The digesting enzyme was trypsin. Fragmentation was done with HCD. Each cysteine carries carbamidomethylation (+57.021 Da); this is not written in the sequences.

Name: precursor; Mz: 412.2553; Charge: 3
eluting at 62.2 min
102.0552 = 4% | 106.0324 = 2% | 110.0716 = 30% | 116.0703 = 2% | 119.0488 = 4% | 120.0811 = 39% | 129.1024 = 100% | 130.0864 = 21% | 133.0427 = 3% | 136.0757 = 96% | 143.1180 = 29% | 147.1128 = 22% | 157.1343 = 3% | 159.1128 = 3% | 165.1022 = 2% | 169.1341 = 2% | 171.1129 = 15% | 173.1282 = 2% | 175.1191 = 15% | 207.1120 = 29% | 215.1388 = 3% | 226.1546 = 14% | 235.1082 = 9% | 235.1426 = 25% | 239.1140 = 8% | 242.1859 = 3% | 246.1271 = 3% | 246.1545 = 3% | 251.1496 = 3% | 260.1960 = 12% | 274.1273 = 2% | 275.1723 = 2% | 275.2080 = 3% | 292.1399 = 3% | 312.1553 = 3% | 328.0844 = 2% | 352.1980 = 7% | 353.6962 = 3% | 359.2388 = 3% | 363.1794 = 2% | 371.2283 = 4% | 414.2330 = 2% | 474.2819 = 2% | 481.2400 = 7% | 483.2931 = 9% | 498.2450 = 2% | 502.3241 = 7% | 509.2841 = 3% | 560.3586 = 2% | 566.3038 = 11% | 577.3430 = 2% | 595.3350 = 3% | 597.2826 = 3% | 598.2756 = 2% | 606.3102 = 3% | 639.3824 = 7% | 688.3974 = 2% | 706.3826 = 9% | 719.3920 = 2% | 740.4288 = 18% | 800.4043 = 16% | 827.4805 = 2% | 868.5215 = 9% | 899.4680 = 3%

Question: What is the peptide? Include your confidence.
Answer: LGVPKTHLELK
Confidence in the match: firm, 99%
Alternative assignments: none found

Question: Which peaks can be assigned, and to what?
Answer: imm E at 102.06; imm H at 110.07; y1-H2O at 129.10; y1-NH3 at 130.09; a2 at 143.12; y1 at 147.11; b2 at 171.11; a3 at 242.19; y2 at 260.20; int(THL) at 352.20; y3-H2O at 371.23; int(THLE) at 481.24; y8 2+ at 483.29; y4 at 502.32; int(PKTHL) at 577.34; y5 at 639.38; y6 at 740.43; y7 at 868.52

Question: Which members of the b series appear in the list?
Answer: b2.

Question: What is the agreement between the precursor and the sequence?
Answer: Calculated m/z: 412.2554; error: -0.4 ppm.

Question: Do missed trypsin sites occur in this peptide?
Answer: Count: 1. Location: after K5.

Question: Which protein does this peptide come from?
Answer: Allograft inflammatory factor 1 (AIF1, P55008), residues 77 to 87.